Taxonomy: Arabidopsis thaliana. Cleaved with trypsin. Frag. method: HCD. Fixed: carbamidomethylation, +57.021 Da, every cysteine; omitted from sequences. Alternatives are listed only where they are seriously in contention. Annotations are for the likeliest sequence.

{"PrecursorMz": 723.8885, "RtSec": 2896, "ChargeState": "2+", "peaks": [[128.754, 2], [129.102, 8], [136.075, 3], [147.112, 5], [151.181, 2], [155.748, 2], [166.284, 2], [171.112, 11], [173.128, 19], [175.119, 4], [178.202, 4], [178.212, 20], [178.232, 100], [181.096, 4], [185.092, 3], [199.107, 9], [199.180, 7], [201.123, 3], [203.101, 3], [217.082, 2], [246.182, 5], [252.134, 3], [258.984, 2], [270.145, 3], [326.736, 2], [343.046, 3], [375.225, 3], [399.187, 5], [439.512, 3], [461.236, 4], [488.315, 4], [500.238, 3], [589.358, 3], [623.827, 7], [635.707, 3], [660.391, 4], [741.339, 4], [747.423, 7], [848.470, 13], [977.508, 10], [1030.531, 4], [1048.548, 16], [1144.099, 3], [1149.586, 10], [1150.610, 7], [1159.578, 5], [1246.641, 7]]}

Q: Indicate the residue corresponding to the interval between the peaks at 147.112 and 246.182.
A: Gap: 99.070 | Match: valine (V) | Residue mass: 99.068

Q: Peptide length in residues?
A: A total of 14 residues.

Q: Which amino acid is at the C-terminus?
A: Lysine [K].

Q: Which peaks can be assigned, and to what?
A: y1 +K 147.11 | y2 +V 246.18 | y3 +E 375.23 | y4 +I 488.32 | y5 +T 589.36 | y6 +A 660.39 | y7 +S 747.42 | y8 +T 848.47 | y9 +E 977.51 | y10 +A 1048.55 | y11 +T 1149.59 | y12 +P 1246.64 | y12++ 623.83 | b2 +TV 201.12 | y1-H2O 129.10 | y10-H2O 1030.53 | a2 173.13 | internal-PTA-H2O 252.13 | internal-PTA 270.15 | internal-PTAE 399.19

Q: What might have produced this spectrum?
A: TVPTAETSATIEVK
Certainty: very high

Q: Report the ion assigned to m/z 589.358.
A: Assignment for m/z 589.358: y5, i.e. the last 5 residues (TIEVK), charge 1+.

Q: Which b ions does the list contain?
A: b2.

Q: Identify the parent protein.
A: Lipoyl-binding domain-containing protein (Q9LW10), residues 60 to 73; number of other genes with the same peptide: 3.

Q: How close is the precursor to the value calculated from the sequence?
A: m/z (calc) = 723.8879; error = +0.8 ppm.